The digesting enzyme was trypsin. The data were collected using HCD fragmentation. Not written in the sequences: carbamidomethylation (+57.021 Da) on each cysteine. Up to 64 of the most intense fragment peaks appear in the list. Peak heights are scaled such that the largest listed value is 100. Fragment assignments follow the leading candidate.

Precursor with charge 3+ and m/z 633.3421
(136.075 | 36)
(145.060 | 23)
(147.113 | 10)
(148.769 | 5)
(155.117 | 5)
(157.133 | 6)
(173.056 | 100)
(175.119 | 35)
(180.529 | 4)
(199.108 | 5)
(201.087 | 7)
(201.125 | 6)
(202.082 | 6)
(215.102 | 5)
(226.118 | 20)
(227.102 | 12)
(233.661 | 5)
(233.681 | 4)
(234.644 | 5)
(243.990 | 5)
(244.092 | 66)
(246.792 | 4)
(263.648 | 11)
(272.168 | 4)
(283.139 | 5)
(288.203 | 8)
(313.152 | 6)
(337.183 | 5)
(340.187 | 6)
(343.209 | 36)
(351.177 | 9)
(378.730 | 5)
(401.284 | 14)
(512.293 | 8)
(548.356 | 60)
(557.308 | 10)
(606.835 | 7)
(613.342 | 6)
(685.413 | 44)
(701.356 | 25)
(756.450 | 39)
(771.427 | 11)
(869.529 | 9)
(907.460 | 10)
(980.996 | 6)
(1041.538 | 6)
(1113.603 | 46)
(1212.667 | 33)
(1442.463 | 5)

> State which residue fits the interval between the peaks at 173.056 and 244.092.
Gap of 71.036 observed, consistent with residue mass 71.037 for alanine (A).

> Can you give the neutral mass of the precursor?
1897.004 Da, calculated as (m/z − 1.00728) × 3.

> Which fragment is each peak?
y1 +R (175.119) | y2 +L (288.203) | y3 +L (401.284) | y4 +F (548.356) | y5 +H (685.413) | y5²⁺ (343.209) | y6 +A (756.450) | y6²⁺ (378.730) | y7 +L (869.529) | y9 +DE (1113.603) | y9²⁺ (557.308) | y10 +V (1212.667) | y10²⁺ (606.835) | y13²⁺ +SNK (771.427) | b1 +(carb)-E (173.056) | b2 +A (244.092) | a1 (145.060) | internal LS (201.125) | internal SN (202.082) | internal VD (215.102)

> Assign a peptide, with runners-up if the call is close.
(carb)-EALSNKVDELAHFLLR
How sure: 99%
Alternative assignments: none found